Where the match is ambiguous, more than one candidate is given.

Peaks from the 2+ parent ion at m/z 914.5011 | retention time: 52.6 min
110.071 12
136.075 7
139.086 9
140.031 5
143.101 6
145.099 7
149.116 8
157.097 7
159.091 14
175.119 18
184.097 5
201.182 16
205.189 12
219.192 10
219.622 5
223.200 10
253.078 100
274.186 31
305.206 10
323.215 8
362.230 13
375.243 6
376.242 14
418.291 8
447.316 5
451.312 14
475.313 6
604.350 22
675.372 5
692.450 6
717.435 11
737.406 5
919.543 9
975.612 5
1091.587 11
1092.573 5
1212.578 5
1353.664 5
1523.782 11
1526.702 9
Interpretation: [iTRAQ8plex]-GLFDGDQVIFTGVR (0.80)
Peak assignments: 274.19: y2, 175.12: y1, 362.23: b1, 1091.59: y10, 919.54: y8, 475.31: b2, 737.41: b4, 447.32: a2, 1353.66: y12, 675.37: y6-NH3

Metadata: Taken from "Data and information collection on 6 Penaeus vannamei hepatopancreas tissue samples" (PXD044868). The origin of the sample is Penaeus vannamei. Sample details: material: hepatopancreas; treatment: white spot syndrome virus infection; time: 12 h post infection. Peptides were generated by digestion with trypsin. Note that the instrument was Q Exactive HF.